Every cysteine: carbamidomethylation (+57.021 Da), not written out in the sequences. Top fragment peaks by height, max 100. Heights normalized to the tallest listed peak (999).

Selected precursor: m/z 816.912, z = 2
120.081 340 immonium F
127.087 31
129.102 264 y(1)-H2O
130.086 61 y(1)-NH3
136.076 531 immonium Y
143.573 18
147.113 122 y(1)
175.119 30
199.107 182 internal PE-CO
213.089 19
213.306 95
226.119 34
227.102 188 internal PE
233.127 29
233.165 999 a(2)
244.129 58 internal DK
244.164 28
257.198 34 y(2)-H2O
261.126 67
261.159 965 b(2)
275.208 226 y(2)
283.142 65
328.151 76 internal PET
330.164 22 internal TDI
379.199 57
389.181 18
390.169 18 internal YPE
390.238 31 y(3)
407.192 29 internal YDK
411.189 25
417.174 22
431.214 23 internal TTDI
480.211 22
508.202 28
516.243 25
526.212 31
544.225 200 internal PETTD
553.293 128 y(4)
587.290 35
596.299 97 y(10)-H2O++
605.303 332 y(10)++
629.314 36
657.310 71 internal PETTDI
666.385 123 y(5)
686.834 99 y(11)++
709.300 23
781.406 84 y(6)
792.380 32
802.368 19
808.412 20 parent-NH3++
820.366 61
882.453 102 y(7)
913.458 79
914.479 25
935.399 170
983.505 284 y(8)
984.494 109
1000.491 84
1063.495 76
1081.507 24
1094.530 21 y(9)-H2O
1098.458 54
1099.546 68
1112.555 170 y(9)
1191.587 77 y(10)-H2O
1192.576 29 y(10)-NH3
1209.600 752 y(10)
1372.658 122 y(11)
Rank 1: IFYPETTDIYDKK, probability 99%
PTMs: none; Theoretical neutral mass: 1631.8083 Da; Bond coverage: 11 of 12; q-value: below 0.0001; Source protein: Ras GTPase-activating-like protein IQGAP1 (DPMN_106592, A0A9D4K591); Protein's organism: Dreissena polymorpha; Neutral mass: 1631.809 Da; Stretches of unproven order: I1-F2

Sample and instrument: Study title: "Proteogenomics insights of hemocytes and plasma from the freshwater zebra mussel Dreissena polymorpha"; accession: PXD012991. Sample origin: Dreissena polymorpha. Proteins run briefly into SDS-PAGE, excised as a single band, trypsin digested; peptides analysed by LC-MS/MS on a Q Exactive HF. Digestion: trypsin.